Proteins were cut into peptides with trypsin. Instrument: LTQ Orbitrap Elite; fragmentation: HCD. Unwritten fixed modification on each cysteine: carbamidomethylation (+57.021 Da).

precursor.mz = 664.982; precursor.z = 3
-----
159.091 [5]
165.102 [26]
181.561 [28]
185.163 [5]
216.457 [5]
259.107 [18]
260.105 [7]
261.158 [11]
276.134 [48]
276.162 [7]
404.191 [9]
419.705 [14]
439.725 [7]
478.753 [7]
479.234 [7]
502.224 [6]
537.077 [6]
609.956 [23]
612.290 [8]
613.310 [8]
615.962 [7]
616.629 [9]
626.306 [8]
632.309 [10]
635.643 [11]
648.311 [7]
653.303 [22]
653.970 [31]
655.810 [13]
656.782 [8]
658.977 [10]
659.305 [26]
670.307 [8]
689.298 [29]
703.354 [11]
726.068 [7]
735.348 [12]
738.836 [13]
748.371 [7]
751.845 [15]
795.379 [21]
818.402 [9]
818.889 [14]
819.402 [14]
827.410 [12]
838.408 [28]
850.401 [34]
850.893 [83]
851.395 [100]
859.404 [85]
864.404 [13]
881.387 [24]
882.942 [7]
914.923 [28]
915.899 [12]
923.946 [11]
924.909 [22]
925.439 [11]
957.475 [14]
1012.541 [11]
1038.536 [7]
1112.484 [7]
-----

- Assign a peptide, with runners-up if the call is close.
  FQQLVHQM(+15.99)TELCWEK
Conf.: very high

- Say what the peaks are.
  159.091 -> imm(W), 259.107 -> b2-NH3, 276.134 -> b2, 404.191 -> b3, 615.962 -> y14³⁺, 658.977 -> parent-H2O³⁺, 659.305 -> parent-NH3³⁺, 689.298 -> y10²⁺, 735.348 -> y5, 738.836 -> y11²⁺, 795.379 -> y12²⁺, 850.401 -> b13-H2O²⁺, 850.893 -> b13-NH3²⁺, 851.395 -> b13-NH3²⁺ iso1, 859.404 -> b13²⁺, 864.404 -> y6, 914.923 -> b14-H2O²⁺, 1112.484 -> y8